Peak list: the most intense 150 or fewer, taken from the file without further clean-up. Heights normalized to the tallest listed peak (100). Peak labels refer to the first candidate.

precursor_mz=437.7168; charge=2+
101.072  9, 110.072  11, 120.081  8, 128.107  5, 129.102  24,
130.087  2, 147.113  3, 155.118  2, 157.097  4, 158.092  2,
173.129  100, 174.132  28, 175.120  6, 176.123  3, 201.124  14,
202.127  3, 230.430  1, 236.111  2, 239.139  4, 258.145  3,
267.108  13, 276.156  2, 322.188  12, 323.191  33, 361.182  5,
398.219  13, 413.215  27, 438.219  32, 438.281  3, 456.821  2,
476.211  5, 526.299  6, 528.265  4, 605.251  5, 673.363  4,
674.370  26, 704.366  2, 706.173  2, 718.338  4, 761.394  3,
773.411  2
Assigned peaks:
129.102  a(2)
157.097  b(2)
158.092  y(1)-NH3
175.120  y(1)
361.182  y(3)
476.211  y(4)
605.251  y(5)
718.338  y(6)
Possible peptides:
1. GVLEN[Deamidated]GER	probable, 90%
Mods: deamidation on N5
Elemental formula: C35H59N11O15
Calculated mass: 873.4192 Da
Share of listed intensity explained: 13%
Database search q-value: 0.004
Protein: Isoleucine--tRNA ligase (ileS, Q45477)
Protein positions: 220-227
Observed mass: 873.419 Da
Stretches of unproven order: G1-V2, G6-E7

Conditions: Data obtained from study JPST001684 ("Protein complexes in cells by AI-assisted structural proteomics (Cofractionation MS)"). Taxon: Bacillus subtilis subsp. subtilis str. 168. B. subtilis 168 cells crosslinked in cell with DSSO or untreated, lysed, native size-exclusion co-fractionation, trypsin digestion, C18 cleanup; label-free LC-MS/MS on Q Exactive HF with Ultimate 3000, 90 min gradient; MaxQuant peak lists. Conditions of this sample: strain: 168. Peptides were produced with trypsin as the protease.